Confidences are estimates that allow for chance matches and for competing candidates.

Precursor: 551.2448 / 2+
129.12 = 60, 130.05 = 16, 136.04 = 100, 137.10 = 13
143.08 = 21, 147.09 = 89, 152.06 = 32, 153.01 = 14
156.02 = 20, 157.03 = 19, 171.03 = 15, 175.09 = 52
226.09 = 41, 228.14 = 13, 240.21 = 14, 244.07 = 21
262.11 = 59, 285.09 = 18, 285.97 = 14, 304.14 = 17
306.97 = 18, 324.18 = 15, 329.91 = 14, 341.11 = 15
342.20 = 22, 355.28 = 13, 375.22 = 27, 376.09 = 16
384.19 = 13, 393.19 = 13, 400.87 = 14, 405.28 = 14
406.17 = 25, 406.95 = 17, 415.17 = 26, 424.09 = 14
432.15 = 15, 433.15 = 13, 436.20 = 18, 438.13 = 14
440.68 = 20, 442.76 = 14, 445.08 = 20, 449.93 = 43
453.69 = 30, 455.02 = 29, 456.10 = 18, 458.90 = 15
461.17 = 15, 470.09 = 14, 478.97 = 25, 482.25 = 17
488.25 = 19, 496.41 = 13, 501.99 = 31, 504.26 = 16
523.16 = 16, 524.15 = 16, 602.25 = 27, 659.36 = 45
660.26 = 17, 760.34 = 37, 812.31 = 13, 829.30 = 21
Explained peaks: 262.11 = y2; 375.22 = y3; 488.25 = y4; 602.25 = y5; 659.36 = y6; 760.34 = y7; 175.09 = b2; 342.20 = b3; 129.12 = y1-H2O; 147.09 = y1 or a2; 244.07 = b3-H3PO4 or y2-H2O; 415.17 = a4 or y8-H3PO4++; 501.99 = parent-H3PO4++; 660.26 = y6 13C
Rank 1: SSS[Phospho]TGNLLDK
Certainty: 0.75
Next best: SS[Phospho]STGNLLDK (0.15); S[Phospho]SSTGNLLDK (0.05)
Too few site-determining ions to place the modification firmly.
Species: Mus musculus
Precursor neutral mass: 1100.475 Da

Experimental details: Sample from Mus musculus. Sample conditions: material: endothelial cells; extract: phosphopeptide enrichment, TiO2. Note that the instrument was Orbitrap Fusion Lumos. Fragment m/z values are accurate only to about 0.5.